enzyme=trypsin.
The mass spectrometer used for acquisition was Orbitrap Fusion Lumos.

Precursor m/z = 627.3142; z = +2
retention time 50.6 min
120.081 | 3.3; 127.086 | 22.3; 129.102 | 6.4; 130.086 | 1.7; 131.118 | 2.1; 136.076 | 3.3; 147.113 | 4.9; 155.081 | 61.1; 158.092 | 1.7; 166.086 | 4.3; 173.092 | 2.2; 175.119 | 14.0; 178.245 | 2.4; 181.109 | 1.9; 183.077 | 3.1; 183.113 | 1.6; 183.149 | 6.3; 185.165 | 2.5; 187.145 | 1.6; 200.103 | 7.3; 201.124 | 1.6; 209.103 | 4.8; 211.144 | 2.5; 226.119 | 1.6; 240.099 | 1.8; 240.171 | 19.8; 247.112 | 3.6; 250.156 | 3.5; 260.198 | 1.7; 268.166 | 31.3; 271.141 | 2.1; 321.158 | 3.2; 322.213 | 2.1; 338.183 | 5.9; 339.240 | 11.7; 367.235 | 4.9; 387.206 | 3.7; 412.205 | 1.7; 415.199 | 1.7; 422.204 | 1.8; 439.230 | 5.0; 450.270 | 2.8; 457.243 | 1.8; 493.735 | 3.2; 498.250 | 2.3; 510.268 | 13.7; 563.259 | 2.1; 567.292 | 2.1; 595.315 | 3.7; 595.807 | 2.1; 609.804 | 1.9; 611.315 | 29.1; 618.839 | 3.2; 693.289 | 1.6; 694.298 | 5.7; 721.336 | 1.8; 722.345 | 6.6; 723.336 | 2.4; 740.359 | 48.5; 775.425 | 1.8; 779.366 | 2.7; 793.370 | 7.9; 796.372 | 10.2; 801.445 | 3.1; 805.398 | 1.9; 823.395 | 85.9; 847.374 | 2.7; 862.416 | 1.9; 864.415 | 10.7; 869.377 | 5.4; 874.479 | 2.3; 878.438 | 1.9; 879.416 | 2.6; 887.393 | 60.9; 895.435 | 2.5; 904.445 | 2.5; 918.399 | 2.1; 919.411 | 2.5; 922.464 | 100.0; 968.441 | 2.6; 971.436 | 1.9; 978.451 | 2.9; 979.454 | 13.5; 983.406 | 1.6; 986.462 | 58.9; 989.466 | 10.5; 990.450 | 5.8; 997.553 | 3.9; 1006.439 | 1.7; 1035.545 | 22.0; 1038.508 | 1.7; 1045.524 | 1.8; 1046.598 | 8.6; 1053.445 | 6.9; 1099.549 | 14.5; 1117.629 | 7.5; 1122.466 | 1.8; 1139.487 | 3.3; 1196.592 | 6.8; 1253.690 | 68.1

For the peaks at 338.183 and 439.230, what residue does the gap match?
gap=101.047; residue=threonine (T); residue mass=101.048

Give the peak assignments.
127.086: a2 | 136.076: immonium Y | 155.081: b2 | 158.092: y1-NH3 | 173.092: internal-TA | 175.119: y1 | 183.149: internal-PI-CO | 211.144: internal-PI | 240.171: a3 | 247.112: internal-VM(ox) | 250.156: b3-H2O | 268.166: b3 | 321.158: y2-NH3 | 338.183: y2 | 339.240: a4 | 367.235: b4 | 422.204: y3-NH3 | 439.230: y3 | 450.270: b5-CH4SO | 493.735: y8++ | 510.268: y4 | 595.315: parent-CH4SO++ | 611.315: y5 | 722.345: y6-H2O | 723.336: y6-NH3 | 740.359: y6 | 823.395: y7-CH4SO | 869.377: y7-H2O | 887.393: y7 | 922.464: y8-CH4SO | 986.462: y8 | 1035.545: y9-CH4SO | 1099.549: y9 | 1196.592: y10

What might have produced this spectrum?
{"GPIVM(ox)ETATYR": "secure, 99%"}
Probably mixed in: IC(cam)NAVMVC(cam)ER/2 at m/z 626.29, with 563.259: y4 | 694.298: y5 | 793.370: y6 | 978.451: y8